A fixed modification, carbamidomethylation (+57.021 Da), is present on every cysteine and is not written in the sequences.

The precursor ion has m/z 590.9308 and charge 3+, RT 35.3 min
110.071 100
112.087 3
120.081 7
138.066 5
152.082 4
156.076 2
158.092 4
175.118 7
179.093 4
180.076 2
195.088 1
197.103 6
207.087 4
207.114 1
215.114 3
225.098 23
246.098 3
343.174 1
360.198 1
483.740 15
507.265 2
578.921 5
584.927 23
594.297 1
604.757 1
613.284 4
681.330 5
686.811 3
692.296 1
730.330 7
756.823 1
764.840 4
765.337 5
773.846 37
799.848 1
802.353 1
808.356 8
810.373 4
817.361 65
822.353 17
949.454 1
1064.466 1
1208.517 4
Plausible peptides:
* HSSSFGSDRESSFGAGR: 0.99
Formula: C72H107N25O28
Calculated mass: 1769.7717 Da
Intensity explained: 88%
Bonds covered: 12 of 16
Neutral mass: 1769.771 Da
Stretches of unproven order: G6-D8, G14-G16
Peaks accounted for: 110.07 (H immonium), 112.09 (R-NH3 immonium), 120.08 (F immonium), 158.09 (y1-NH3), 175.12 (y1), 197.10 (a2), 207.09 (b2-H2O), 215.11 (y2-NH3), 225.10 (b2), 343.17 (y4-NH3), 360.20 (y4), 483.74 (y9²⁺), 507.27 (y5), 584.93 (parent-H2O³⁺), 594.30 (y6), 613.28 (y12²⁺), 681.33 (y7), 686.81 (y13²⁺), 730.33 (y14²⁺), 764.84 (y15-H2O²⁺), 765.34 (y15-NH3²⁺), 773.85 (y15²⁺), 808.36 (y16-H2O²⁺), 810.37 (y8), 817.36 (y16²⁺), 949.45 (y9-NH3), 1064.47 (y10-NH3), 1208.52 (y12-NH3)

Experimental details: In terms of species, the sample is from Aedes aegypti aegypti. Proteins were cut into peptides with trypsin. The measurements were made on Q Exactive Plus.